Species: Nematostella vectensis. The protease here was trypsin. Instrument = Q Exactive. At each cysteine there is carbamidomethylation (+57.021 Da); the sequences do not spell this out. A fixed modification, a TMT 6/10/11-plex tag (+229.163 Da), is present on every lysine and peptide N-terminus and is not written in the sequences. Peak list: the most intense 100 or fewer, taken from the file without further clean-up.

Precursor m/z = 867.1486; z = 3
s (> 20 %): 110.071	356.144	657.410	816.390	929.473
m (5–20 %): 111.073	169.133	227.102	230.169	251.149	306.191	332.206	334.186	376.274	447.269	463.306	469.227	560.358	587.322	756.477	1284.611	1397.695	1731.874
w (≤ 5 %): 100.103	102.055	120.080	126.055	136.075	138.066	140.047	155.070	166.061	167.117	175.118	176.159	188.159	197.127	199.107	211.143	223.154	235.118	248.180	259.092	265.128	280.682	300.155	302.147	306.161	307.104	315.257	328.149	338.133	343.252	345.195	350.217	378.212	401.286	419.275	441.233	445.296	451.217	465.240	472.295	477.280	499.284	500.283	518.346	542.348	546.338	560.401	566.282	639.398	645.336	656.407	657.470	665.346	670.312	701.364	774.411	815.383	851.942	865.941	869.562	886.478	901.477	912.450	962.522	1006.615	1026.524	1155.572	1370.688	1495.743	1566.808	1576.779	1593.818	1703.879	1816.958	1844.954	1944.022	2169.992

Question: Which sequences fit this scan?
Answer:
1) LEDNDIPEELPVHLVPPSK (confidence 99%)

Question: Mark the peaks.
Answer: 657.410: y4, 110.071: immonium H, 929.473: b6, 816.390: b5, 356.144: internal PEE, 560.358: y3, 230.169: cleaved tag, 756.477: y5, 1284.611: b9, 251.149: internal HL, 376.274: y1, 1397.695: b10, 227.102: internal PE, 334.186: internal PVH, 587.322: b3, 447.269: internal LPVH, 463.306: y2, 169.133: internal PV-28, 469.227: internal IPEE, 111.073: immonium H isotope, 350.217: internal VHL, 1593.818: b12, 223.154: y2-18^2+, 343.252: b1, 546.338: internal PVHLV, 197.127: internal PV, 199.107: internal PE-28, 1155.572: b8, 869.562: y6, 472.295: b2, 1006.615: y7, 901.477: a6, 639.398: y4-18, 102.055: immonium E, 211.143: internal IP, 315.257: a1, 665.346: internal PEELPV, 542.348: y3-18, 280.682: y3^2+, 701.364: b4, 566.282: internal PEELP, 338.133: internal PEE-18, 259.092: internal EE, 445.296: y2-18, 1576.779: b12-17, 912.450: b6-17, 1026.524: b7

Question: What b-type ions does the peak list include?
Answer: b1, b2, b3, b4, b5, b6, b7, b8, b9, b10 and b12.